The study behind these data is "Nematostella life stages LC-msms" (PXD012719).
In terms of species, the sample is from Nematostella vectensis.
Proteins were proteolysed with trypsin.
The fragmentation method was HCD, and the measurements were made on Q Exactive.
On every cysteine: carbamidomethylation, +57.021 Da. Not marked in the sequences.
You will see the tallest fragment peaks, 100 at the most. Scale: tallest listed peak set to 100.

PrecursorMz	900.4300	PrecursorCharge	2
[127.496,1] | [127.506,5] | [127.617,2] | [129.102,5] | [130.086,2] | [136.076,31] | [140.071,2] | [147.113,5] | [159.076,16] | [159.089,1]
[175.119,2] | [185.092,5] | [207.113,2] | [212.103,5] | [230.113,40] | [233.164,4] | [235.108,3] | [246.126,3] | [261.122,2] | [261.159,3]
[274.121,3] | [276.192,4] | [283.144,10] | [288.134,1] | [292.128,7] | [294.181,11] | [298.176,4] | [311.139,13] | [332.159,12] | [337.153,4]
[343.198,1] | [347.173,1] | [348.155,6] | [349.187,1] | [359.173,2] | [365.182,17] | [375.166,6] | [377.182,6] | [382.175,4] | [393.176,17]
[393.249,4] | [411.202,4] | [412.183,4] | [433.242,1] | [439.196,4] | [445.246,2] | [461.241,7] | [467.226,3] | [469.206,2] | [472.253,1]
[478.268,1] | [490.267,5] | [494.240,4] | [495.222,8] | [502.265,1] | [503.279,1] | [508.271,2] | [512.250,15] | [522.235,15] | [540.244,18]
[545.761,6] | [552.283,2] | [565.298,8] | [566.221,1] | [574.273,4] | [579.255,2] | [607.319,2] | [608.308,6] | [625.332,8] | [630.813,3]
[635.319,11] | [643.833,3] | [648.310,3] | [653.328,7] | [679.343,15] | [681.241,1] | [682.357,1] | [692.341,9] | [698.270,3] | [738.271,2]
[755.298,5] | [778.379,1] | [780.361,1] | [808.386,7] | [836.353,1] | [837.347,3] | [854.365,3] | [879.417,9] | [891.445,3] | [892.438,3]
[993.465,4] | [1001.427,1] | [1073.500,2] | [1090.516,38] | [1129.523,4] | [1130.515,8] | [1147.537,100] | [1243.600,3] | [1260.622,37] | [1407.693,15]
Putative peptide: TGAYFLGPNAENGN[Deamidated]VFK
Match confidence: 0.95
Not ruled out: none close
Modifications: deamidation on N14
Elemental formula: C82H118N20O26
Intensity explained: 79%
Measured neutral mass: 1798.845 Da
Order taken from the database: T1-G2
Ions assigned: 147.11: y1 +K; 294.18: y2 +F; 393.25: y3 +V; 508.27: y4 +N[Deamidated]; 565.30: y5 +G; 679.34: y6 +N; 808.39: y7 +E; 879.42: y8 +A; 993.47: y9 +N; 1090.52: y10 +P; 545.76: y10²⁺; 1147.54: y11 +G; 574.27: y11²⁺; 1260.62: y12 +L; 630.81: y12²⁺; 1407.69: y13 +F; 159.08: b2 +TG; 230.11: b3 +A; 393.18: b4 +Y; 540.24: b5 +F; 653.33: b6 +L; 129.10: y1-H2O; 130.09: y1-NH3; 490.27: y4-H2O; 1129.52: y11-H2O; 1130.52: y11-NH3; 1243.60: y12-NH3; 212.10: b3-H2O; 375.17: b4-H2O; 522.24: b5-H2O; 635.32: b6-H2O; 692.34: b7-H2O; 365.18: a4; 512.25: a5; 625.33: a6; 207.11: AY-CO internal; 233.16: FL-CO internal; 235.11: AY internal; 261.16: FL internal; 283.14: YF-CO internal; 292.13: GAY internal; 311.14: YF internal; 382.18: AYF internal; 412.18: PNAE internal; 439.20: GAYF internal; 136.08: immonium Y